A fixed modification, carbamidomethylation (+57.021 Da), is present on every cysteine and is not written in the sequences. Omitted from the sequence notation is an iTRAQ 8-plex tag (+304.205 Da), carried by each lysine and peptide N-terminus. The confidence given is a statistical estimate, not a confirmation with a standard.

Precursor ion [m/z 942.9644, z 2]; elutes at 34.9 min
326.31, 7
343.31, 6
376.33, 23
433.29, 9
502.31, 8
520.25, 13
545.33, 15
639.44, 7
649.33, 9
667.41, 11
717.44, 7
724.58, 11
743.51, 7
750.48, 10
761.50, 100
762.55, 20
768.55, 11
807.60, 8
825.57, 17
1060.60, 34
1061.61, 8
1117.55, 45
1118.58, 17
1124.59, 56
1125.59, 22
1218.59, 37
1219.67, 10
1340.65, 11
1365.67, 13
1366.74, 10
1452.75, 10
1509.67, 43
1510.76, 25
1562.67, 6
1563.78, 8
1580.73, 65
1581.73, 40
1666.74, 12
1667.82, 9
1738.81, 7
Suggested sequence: AGSFTGPSDSETTPAR - 99%
Elemental formula: C72[13C]7H125N22[15N]O30
Monoisotopic mass: 1883.9168 Da
Mass error: -1.3 ppm
Matched intensity: 79%
Bond coverage: 9 of 15
Neutral mass: 1883.914 Da
Order taken from the database: P7-D9, S10-E11, P14-R16
Fragment matches: y3-NH3 = 326.31; y3 = 343.31; b1 = 376.33; b2 = 433.29; b3-H2O = 502.31; b3 = 520.25; y5 = 545.33; a4 = 639.44; b4-H2O = 649.33; b4 = 667.41; y7-H2O = 743.51; b5-H2O = 750.48; y7 = 761.50; y7 13C = 762.55; b5 = 768.55; b6-H2O = 807.60; b6 = 825.57; y10 = 1060.60; y10 13C = 1061.61; y11 = 1117.55; y11 13C = 1118.58; b9 = 1124.59; b9 13C = 1125.59; y12 = 1218.59; y12 13C = 1219.67; b11 = 1340.65; y13 = 1365.67; y13 13C = 1366.74; y14 = 1452.75; y15 = 1509.67; y15 13C = 1510.76

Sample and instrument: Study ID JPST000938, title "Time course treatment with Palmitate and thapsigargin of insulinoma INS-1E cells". The sample material stems from Rattus rattus. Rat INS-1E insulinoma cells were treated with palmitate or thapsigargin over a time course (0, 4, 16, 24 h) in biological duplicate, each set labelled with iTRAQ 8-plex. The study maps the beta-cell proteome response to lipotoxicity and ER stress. Digest: trypsin. These are CID spectra acquired on LTQ Orbitrap Velos. Fragment m/z values are accurate only to about 0.5.